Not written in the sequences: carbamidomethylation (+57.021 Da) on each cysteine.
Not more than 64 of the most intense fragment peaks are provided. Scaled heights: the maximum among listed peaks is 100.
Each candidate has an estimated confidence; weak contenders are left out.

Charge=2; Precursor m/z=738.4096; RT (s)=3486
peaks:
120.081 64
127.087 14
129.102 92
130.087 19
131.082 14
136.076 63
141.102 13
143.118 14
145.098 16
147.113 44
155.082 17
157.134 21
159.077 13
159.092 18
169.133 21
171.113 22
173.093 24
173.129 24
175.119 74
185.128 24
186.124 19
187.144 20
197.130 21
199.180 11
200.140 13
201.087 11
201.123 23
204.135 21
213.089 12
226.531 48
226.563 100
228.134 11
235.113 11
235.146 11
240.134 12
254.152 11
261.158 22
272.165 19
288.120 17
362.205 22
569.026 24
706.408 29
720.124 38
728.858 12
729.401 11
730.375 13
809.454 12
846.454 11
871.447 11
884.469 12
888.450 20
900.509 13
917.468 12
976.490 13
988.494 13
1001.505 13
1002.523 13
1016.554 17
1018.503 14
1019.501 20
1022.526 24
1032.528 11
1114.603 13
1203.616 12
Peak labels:
- 147.113: y1 +K
- 204.135: y2 +G
- 261.158: y3 +G
- 362.205: y4 +T
- 1016.554: y10
- 200.140: b2 +KA
- 888.450: b8
- 1114.603: b10 +IL
- 129.102: y1-18
- 130.087: y1-17
- 186.124: y2-18
- 706.408: precursor-64^2+
- 729.401: precursor-18^2+
Candidates:
  KAM(+15.99)LEDIAILTGGK, probability 0.60
  KAM(+15.99)LEDLAILTGGK, probability 0.30
The I/L forms fit the peaks equally well.

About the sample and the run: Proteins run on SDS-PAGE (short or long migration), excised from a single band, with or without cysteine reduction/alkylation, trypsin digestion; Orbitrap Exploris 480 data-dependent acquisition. Conditions of this sample: material: tomb wall material. The protease used was trypsin. The peptides were measured on Orbitrap Exploris 480.